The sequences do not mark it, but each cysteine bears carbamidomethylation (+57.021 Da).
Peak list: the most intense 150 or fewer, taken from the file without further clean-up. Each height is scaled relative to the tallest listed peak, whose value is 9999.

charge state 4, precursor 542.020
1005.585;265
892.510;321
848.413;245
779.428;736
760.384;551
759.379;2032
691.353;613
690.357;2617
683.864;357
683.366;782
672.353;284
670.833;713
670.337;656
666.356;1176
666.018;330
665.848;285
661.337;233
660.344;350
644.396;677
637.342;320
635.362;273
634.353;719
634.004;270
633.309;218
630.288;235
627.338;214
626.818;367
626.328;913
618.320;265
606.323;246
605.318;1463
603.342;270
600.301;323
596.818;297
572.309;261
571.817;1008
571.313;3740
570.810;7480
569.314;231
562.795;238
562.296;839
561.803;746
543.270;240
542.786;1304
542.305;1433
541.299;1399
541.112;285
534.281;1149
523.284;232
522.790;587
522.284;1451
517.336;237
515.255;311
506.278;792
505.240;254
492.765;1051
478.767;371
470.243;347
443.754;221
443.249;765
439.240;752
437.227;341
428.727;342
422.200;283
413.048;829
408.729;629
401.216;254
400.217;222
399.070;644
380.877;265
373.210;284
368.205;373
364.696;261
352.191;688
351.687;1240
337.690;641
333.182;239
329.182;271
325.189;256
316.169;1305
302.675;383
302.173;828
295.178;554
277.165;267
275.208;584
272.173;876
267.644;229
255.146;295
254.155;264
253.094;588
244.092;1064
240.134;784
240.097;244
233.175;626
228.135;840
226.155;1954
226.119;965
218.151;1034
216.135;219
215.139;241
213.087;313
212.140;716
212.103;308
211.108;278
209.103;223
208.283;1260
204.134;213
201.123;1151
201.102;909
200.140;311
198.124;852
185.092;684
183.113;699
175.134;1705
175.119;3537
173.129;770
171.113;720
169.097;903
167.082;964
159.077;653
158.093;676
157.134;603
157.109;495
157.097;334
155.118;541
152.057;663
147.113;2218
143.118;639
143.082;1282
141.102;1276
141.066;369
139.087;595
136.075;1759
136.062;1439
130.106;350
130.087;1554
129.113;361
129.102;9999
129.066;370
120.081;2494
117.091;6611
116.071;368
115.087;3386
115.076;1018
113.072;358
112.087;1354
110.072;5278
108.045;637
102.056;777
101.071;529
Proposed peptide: APNRPS[+79.9663]PPQPSSSKPRPER (confidence 90%)
Molecular formula: C88H146N31O31P
Cleavages seen: 8 of 18
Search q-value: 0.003
Taxon: Neurospora crassa
Assigned peaks:
570.810: y_10^2
571.313: y_10^2 iso1
175.119: y_1
605.318: b_6-98
522.284: y_9^2
112.087: R-17 immonium
141.102: a_2
351.687: b_7-98^2
571.817: y_10^2 iso2
626.328: y_11-17^2
169.097: b_2
562.296: y_10-17^2
683.366: y_12^2
102.056: E immonium
439.240: b_4
561.803: y_10-18^2
352.191: b_7-98^2 iso1
158.093: y_1-17
522.790: y_9^2 iso1
101.071: Q immonium
157.109: y_1-18
368.205: internal-PNR
478.767: y_8^2
129.113: R immonium
683.864: y_12^2 iso1
637.342: y_5-17
255.146: a_3
380.877: y_10^3
401.216: y_3
606.323: b_6-98 iso1
562.795: y_10-17^2 iso1
400.217: b_8-98^2

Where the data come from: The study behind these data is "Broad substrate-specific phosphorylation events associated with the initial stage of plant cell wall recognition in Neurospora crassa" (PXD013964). Organism of origin: Neurospora crassa. enzyme=trypsin. Measured on Q Exactive.